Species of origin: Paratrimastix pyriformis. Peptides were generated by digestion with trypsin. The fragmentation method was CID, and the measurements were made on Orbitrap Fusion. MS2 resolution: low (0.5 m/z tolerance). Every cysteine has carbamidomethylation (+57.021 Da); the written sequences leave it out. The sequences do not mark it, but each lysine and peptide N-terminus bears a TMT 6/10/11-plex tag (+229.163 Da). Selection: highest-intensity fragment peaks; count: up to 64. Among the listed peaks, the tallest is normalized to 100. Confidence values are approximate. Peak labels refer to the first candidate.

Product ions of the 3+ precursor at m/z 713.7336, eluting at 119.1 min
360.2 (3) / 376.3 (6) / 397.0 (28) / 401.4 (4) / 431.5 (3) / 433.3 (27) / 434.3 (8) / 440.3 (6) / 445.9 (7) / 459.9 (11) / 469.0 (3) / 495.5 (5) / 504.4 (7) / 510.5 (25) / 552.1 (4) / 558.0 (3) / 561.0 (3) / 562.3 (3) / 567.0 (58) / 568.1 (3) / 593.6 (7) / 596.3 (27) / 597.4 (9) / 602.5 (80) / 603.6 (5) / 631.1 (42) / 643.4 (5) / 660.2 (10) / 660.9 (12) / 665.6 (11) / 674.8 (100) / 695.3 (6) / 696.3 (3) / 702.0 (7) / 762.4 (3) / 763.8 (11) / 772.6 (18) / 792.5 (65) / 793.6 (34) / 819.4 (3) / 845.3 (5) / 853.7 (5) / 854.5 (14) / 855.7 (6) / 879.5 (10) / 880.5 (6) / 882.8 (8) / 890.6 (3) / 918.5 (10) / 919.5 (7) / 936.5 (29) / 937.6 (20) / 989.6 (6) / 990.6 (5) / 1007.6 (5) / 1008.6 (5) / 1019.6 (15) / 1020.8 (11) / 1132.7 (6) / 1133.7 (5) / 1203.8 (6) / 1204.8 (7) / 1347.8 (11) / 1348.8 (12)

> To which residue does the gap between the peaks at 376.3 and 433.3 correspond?
The residue matching the gap of 57.0 is glycine (G), residue mass 57.0.

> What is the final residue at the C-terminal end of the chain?
Lysine, written K.

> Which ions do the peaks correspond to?
376.3 = y1, 433.3 = y2, 596.3 = y3, 695.3 = y4, 792.5 = y5, 397.0 = y5^2+, 879.5 = y6, 440.3 = y6^2+, 936.5 = y7, 1007.6 = y8, 504.4 = y8^2+, 561.0 = y9^2+, 660.9 = y11^2+, 562.3 = b3, 762.4 = b5, 819.4 = b6, 890.6 = b7, 1019.6 = b8, 510.5 = b8^2+, 1132.7 = b9, 567.0 = b9^2+, 602.5 = b10^2+, 631.1 = b11^2+, 1347.8 = b12, 674.8 = b12^2+, 772.6 = b14^2+, 854.5 = b15^2+, 918.5 = y7-H2O, 989.6 = y8-H2O, 665.6 = b12-H2O^2+, 434.3 = y2 isotope, 597.4 = y3 isotope, 696.3 = y4 isotope, 793.6 = y5 isotope, 880.5 = y6 isotope, 937.6 = y7 isotope, 1133.7 = b9 isotope

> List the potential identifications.
FANLSGAEIAGSPVYGK
Certainty: secure, 99%

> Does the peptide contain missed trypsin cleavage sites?
No missed sites.

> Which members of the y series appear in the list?
y1, y2, y3, y4, y5, y6, y7, y8, y9 and y11.

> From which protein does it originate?
Glycosyl hydrolase family 13 catalytic domain-containing protein (PAPYR_4232, A0ABQ8UQ42), residues 18 to 34.